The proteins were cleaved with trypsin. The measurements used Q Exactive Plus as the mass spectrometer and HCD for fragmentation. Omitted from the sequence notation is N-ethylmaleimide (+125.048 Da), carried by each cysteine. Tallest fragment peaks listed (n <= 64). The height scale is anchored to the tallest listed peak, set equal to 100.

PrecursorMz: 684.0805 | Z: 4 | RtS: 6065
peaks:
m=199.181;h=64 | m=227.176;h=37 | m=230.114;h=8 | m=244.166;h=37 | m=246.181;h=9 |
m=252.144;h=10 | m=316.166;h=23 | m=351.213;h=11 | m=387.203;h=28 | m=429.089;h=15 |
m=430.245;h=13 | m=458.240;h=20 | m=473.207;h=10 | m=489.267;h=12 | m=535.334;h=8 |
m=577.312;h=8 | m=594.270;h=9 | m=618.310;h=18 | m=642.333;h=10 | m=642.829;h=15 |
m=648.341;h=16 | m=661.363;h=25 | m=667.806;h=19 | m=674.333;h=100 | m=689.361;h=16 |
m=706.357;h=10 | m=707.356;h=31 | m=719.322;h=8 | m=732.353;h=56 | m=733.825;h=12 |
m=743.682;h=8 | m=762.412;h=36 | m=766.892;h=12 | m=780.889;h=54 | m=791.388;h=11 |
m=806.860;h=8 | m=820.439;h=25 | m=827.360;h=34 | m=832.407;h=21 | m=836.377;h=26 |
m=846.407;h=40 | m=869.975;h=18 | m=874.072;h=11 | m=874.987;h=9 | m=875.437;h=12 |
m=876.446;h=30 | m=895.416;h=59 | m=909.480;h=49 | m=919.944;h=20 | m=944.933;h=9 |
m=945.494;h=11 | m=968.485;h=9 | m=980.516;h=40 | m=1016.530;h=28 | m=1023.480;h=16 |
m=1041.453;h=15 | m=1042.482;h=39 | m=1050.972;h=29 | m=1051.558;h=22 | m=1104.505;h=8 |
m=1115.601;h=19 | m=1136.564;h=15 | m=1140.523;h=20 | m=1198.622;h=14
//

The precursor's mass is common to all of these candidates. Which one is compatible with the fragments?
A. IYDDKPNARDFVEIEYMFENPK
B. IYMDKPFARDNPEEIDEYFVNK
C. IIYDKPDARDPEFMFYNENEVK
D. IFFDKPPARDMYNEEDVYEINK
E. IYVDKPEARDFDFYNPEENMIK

Choose C, IIYDKPDARDPEFMFYNENEVK. b and y ions that find a matching peak: 4 for A, 2 for B, 17 for C, 3 for D and 3 for E.

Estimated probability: 99%
Labelled peaks: 199.181 a2, 227.176 b2, 246.181 y2, 489.267 y4, 618.310 y5, 642.829 b11++, 707.356 b12++, 732.353 y6, 743.682 y18+++, 780.889 b13++, 836.377 y20+++, 846.407 b14++, 874.072 y21+++, 895.416 y7, 919.944 b15++, 944.933 y15++, 1042.482 y8, 1050.972 y17++